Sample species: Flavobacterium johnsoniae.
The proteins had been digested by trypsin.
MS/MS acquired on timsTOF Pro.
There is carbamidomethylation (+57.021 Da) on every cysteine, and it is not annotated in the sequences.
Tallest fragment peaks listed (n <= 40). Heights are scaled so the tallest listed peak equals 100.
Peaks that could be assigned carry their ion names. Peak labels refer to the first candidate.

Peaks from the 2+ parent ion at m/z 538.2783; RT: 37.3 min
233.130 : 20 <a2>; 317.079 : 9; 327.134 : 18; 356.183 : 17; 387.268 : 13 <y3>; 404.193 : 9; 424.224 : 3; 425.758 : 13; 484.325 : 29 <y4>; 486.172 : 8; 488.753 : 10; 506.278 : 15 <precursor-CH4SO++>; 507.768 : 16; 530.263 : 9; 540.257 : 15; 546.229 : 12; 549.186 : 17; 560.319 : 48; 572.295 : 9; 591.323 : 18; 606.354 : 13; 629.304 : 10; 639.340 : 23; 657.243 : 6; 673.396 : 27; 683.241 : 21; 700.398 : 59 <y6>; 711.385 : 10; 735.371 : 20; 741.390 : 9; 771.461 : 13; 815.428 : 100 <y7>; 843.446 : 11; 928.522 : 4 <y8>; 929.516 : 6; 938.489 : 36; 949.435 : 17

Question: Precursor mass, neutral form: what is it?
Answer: First m/z − 1.00728, then × 2: 1074.542 Da.

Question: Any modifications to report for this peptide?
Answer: Yes, namely oxidation on M1.

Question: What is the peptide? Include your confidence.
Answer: M(ox)IDSEPLVR, 0.99

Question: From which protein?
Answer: L-proline dehydrogenase (SAMN05444388_11539, A0A1M6TKJ6), residues 29 to 37 (other genes whose proteins hold it: 1).

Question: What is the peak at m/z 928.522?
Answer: The ion observed at m/z 928.522 is y8. It represents the last 8 residues (IDSEPLVR), charge 1+.

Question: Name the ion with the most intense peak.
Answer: Assignment for m/z 815.428: y7, i.e. the last 7 residues (DSEPLVR), charge 1+.

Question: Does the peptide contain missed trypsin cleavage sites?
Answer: Missed cleavages: none.